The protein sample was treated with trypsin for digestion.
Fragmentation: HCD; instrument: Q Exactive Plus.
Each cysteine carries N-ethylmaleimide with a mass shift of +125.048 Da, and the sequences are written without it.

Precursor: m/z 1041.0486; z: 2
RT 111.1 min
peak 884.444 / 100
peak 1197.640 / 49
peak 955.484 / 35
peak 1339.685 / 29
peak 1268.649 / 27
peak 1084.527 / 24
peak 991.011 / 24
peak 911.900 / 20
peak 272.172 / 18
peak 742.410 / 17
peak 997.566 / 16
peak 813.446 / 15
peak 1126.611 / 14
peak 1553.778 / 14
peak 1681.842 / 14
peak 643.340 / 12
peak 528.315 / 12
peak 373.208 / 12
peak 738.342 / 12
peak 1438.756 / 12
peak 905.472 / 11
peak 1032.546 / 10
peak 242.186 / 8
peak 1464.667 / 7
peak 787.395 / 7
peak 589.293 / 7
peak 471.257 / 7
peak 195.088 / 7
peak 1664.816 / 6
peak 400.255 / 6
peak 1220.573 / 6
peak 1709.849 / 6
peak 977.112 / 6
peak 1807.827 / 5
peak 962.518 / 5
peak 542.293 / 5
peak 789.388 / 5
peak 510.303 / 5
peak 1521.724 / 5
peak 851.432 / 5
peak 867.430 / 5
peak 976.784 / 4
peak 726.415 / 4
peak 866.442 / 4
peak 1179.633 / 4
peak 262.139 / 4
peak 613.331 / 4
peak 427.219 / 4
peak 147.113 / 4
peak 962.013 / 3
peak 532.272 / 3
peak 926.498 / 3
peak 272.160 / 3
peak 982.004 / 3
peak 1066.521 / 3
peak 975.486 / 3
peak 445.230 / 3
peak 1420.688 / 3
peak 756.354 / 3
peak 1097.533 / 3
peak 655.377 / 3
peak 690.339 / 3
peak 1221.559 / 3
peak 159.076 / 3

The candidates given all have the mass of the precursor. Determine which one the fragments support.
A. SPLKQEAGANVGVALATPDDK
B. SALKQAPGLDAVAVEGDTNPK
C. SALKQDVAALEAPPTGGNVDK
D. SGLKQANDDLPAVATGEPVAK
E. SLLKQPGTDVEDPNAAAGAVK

C, SALKQDVAALEAPPTGGNVDK. In terms of matched b and y ions, the counts are 2 for A, 9 for B, 26 for C, 1 for D and 2 for E.

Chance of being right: 99%
Ions assigned: 884.444 = y9, 1197.640 = b12, 955.484 = y10, 1339.685 = y14, 1268.649 = y13, 1084.527 = y11, 742.410 = b7, 997.566 = b10, 813.446 = b8, 1126.611 = b11, 1553.778 = y16, 1681.842 = y17, 643.340 = b6, 528.315 = b5, 1438.756 = y15, 905.472 = y18++, 242.186 = int LK, 787.395 = y8, 589.293 = y6, 471.257 = int KQDV, 1664.816 = y17-NH3, 400.255 = b4, 962.518 = y19++ 13C, 510.303 = b5-H2O, 866.442 = y9-H2O, 1179.633 = b12-H2O, 262.139 = y2, 147.113 = y1, 962.013 = y19++, 532.272 = y5, 272.160 = b3, 1066.521 = y11-H2O, 690.339 = y7, 159.076 = b2
Probable co-eluting peptide: ITETITTVTSNETDTVPEK/2 at m/z 1040.02, with 373.208 = y3, 445.230 = b4, 1420.688 = y13, 1521.724 = y14